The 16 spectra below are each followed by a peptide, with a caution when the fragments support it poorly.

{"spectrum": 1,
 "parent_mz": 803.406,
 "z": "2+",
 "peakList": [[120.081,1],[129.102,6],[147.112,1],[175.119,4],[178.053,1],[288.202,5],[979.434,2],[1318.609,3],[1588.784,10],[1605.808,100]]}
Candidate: RELAC[Carbamidomethyl]EGYPIELR
Reliability: good, 90%
Elemental formula: C69H112N20O22S | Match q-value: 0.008 | Source protein: Adhesion G protein-coupled receptor L1 (ADGRL1, O94910) | Protein positions: 37-49 | Measured neutral mass: 1604.797 Da
What each peak is:
- y1, 175.119
- y2, 288.202
- b8, 979.434
- b11, 1318.609
- parent, 1605.808

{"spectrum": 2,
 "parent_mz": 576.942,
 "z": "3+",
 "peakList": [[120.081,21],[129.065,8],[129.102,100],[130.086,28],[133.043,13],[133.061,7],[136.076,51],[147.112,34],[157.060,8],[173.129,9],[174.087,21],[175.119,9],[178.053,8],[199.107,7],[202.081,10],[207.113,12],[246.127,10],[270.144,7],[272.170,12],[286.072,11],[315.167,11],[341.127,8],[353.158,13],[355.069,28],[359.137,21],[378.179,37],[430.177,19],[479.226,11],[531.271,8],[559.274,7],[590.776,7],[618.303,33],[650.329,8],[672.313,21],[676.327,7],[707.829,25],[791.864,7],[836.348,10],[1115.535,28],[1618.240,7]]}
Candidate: NSIAYM[Oxidation]DEETGNLKK
Reliability: good, 90%
Elemental formula: C72H117N19O28S | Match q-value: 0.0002 | Source protein: Collagen alpha-2(I) chain (COL1A2, P08123) | Protein positions: 1274-1288 | Measured neutral mass: 1727.804 Da
What each peak is:
- y1-H2O, 129.102
- y1-NH3, 130.086
- Imm-Y, 136.076
- y1, 147.112
- a2, 174.087
- b2, 202.081
- b3, 315.167
- y10²⁺, 590.776
- y11²⁺, 672.313
- y12²⁺, 707.829
- b14²⁺, 791.864

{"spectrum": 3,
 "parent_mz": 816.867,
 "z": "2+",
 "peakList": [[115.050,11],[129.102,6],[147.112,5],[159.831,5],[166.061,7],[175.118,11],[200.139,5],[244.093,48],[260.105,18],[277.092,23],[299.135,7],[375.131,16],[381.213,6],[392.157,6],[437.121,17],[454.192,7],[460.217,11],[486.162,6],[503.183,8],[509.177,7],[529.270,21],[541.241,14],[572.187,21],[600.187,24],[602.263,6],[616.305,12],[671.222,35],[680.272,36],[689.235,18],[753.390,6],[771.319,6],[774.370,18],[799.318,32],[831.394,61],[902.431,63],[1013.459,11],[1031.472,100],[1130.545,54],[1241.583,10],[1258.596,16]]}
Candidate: GGEMQVEAGGTSPAGER
Reliability: firm, 99%
Elemental formula: C64H105N21O27S | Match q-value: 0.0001 | Source protein: VPS10 domain-containing receptor SorCS3 (SORCS3, Q9UPU3) | Protein positions: 98-114 | Measured neutral mass: 1631.719 Da
What each peak is:
- b2, 115.050
- y1, 175.118
- b3, 244.093
- int(MQ), 260.105
- b4, 375.131
- b5-NH3, 486.162
- b5, 503.183
- y5, 529.270
- b6, 602.263
- y6, 616.305
- y8, 774.370
- y9, 831.394
- y10, 902.431
- y11-H2O, 1013.459
- y11, 1031.472
- y12, 1130.545
- y13-NH3, 1241.583
- y13, 1258.596

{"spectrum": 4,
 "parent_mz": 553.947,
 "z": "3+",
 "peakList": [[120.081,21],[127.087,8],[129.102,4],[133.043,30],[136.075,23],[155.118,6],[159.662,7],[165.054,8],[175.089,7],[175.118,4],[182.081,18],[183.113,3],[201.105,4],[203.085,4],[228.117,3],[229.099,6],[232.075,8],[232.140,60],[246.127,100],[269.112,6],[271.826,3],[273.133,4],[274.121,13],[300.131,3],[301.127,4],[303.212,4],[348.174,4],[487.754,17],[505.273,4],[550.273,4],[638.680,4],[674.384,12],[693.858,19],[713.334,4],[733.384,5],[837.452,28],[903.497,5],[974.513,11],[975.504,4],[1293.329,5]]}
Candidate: C[Carbamidomethyl]LANGGIHYITLDGR
Reliability: firm, 99%
Elemental formula: C71H114N22O22S | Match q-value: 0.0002 | Source protein: IgGFc-binding protein (FCGBP, Q9Y6R7) | Protein positions: 4856-4870 | Measured neutral mass: 1658.819 Da
What each peak is:
- a1, 133.043
- Imm-Y, 136.075
- y1, 175.118
- y2, 232.140
- a2, 246.127
- int(HY-CO), 273.133
- b2, 274.121
- int(ANGG), 300.131
- int(HY), 301.127
- y8²⁺, 487.754
- b10²⁺, 550.273
- y6, 674.384
- y13²⁺, 693.858
- y7, 837.452
- y8, 974.513

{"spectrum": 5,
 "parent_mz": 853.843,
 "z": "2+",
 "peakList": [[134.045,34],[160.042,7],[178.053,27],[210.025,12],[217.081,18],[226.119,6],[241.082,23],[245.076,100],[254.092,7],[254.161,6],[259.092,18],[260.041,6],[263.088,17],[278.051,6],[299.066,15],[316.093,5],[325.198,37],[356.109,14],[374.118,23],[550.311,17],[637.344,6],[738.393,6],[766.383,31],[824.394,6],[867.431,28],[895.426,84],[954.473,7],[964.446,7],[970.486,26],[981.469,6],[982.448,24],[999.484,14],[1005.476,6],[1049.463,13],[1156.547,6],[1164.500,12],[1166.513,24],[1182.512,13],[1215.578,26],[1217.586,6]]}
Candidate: TEMYQNM[Oxidation]DDEMKR
Reliability: speculative, 30%
Lower-ranked matches: TEMYQNMDDEM[Oxidation]KR (speculative, 15%); TEM[Oxidation]YQNMDDEMKR (speculative, 15%); another sequence or form (tentative, 40%)
Measured neutral mass: 1705.671 Da
What each peak is for the leading candidate:
- y9-H2O, 1164.500

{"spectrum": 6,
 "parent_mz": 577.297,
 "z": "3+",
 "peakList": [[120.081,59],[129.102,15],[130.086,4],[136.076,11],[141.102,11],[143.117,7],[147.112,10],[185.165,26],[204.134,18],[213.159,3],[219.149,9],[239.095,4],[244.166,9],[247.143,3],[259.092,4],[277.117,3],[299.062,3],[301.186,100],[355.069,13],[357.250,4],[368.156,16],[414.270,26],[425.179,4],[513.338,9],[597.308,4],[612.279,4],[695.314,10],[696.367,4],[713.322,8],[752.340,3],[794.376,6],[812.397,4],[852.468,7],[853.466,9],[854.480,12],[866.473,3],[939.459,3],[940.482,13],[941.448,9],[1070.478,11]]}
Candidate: EGPVGVPGDPGEAGPIGPK
Reliability: tentative, 60%
Lower-ranked matches: another sequence or form (tentative, 40%)
Measured neutral mass: 1728.869 Da
What each peak is:
- y1-H2O, 129.102
- y1-NH3, 130.086
- y1, 147.112
- y2, 244.166
- y3, 301.186
- y4, 414.270

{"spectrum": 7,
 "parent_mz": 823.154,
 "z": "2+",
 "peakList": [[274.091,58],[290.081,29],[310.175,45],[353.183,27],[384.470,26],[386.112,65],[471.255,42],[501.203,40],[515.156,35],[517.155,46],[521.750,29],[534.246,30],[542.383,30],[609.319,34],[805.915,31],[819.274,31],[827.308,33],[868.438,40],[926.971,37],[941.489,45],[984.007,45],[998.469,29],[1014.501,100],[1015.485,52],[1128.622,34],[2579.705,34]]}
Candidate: no peptide assigned
Measured neutral mass: 1644.293 Da

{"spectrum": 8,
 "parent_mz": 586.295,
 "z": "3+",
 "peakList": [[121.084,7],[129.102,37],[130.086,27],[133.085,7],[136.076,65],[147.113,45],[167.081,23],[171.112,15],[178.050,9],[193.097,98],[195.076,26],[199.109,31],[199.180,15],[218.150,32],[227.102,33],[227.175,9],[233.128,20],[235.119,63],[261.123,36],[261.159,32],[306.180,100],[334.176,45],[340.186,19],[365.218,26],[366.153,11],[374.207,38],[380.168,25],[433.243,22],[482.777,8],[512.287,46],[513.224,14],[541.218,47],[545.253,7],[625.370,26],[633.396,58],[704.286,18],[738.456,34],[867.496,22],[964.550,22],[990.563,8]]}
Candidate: not identified
Measured neutral mass: 1755.863 Da

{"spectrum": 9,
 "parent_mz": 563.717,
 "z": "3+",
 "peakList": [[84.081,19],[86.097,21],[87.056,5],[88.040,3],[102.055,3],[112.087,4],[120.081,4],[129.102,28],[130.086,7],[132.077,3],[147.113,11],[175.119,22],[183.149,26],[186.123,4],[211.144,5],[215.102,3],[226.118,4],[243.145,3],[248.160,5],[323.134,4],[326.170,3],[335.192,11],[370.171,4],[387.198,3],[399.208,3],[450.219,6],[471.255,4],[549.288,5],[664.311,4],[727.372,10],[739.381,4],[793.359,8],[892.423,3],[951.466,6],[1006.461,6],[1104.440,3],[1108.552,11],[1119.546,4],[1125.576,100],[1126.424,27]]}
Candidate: unassigned
Measured neutral mass: 1688.129 Da

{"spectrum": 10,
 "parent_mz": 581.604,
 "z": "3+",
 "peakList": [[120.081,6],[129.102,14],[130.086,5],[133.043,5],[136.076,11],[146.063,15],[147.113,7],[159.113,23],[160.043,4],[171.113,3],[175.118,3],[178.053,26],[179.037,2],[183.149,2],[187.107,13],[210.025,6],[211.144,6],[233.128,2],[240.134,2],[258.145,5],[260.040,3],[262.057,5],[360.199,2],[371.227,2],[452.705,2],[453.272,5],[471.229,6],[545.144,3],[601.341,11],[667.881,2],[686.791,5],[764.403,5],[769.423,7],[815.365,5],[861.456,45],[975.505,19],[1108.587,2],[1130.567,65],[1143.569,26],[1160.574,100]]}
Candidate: unidentified
Measured neutral mass: 1741.790 Da

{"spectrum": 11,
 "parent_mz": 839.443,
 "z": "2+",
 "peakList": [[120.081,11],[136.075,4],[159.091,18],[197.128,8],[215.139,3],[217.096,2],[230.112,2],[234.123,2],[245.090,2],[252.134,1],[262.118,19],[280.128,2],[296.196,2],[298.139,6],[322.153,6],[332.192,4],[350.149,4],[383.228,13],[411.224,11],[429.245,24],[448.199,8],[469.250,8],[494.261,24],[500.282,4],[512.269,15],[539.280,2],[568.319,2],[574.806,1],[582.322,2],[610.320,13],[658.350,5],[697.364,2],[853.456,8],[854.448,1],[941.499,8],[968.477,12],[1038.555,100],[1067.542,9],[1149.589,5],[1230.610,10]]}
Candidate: unassigned
Measured neutral mass: 1676.871 Da

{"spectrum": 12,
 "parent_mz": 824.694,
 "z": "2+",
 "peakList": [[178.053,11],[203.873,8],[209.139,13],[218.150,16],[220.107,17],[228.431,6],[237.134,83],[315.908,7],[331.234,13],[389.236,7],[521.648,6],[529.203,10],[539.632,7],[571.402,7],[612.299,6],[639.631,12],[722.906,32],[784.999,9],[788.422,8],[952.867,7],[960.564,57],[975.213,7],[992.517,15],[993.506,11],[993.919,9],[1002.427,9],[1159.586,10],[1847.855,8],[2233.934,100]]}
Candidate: no peptide assigned
Measured neutral mass: 1647.373 Da

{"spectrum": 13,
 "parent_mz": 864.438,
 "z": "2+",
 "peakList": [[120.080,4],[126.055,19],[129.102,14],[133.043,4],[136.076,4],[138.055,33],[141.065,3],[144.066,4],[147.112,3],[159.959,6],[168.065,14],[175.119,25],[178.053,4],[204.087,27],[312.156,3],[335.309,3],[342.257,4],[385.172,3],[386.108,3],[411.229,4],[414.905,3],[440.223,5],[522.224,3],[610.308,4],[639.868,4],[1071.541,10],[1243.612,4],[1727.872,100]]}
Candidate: unassigned
Measured neutral mass: 1726.861 Da

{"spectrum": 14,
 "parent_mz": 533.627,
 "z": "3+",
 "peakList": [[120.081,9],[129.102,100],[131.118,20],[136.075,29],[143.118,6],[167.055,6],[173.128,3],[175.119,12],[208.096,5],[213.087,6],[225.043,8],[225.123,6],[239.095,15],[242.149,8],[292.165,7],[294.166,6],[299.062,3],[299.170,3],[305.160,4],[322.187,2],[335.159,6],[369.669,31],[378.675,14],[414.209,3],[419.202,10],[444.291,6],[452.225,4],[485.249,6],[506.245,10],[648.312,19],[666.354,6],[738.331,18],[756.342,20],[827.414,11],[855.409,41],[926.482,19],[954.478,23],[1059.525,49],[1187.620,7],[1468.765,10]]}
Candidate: LQGLKPNSLYYFR
Reliability: firm, 98%
Elemental formula: C76H115N19O19 | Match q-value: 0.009 | Source protein: Receptor-type tyrosine-protein phosphatase delta (PTPRD, P23468) | Protein positions: 572-584 | Measured neutral mass: 1597.859 Da
What each peak is:
- Imm-F, 120.081
- Imm-Y, 136.075
- y1, 175.119
- b2-NH3, 225.123
- b2, 242.149
- b3, 299.170
- y2-NH3, 305.160
- y2, 322.187
- y3, 485.249
- y4, 648.312
- y8, 1059.525
- y9, 1187.620
- y12-NH3, 1468.765

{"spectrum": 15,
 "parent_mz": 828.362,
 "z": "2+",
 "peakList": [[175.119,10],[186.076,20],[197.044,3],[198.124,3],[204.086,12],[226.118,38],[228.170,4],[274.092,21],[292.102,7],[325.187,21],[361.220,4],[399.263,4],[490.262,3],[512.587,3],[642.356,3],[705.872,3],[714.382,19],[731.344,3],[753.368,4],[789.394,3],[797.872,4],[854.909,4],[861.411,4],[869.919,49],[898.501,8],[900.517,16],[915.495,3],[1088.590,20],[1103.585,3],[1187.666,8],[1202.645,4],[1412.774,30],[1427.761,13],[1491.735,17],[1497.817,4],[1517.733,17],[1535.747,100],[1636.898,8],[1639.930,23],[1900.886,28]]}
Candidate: unknown
Measured neutral mass: 1654.709 Da

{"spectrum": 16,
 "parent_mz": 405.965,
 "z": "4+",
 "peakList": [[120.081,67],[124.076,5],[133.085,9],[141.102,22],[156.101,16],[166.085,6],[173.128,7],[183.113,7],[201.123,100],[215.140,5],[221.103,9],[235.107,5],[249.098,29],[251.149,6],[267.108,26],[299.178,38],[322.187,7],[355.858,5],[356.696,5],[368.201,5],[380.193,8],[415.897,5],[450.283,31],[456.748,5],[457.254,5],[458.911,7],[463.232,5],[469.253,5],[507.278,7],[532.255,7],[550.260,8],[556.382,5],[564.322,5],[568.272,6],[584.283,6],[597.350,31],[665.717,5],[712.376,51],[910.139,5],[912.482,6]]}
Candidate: DIEHLTSLDFFRK
Reliability: good, 90%
Elemental formula: C74H113N19O22 | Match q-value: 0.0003 | Source protein: Autotaxin (ENPP2, Q13822) | Protein positions: 829-841 | Measured neutral mass: 1619.831 Da
What each peak is:
- Imm-F, 120.081
- a2, 201.123
- int(LT), 215.140
- int(EH-H2O), 249.098
- int(HL), 251.149
- int(EH), 267.108
- y4²⁺, 299.178
- y5²⁺, 356.696
- int(IEH), 380.193
- y3, 450.283
- y7²⁺, 456.748
- y7²⁺ iso1, 457.254
- y8²⁺, 507.278
- y4, 597.350
- y5, 712.376
- y7, 912.482

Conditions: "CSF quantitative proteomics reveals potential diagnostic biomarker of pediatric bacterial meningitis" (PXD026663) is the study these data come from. Sample species: Homo sapiens. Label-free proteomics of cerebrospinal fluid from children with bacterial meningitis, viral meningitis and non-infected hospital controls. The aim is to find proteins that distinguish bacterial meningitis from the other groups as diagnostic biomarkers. CSF 50 ul, RapigestSF denaturation, DTT reduction, IAM alkylation, overnight trypsin digestion, desalting; nanoLC (EASY-nLC 1000) Q Exactive Plus, 120 min gradient, DDA HCD. Proteolytic enzyme: trypsin. Peaks come from MaxQuant's processed lists, in which most multiply charged fragments are given as 1+.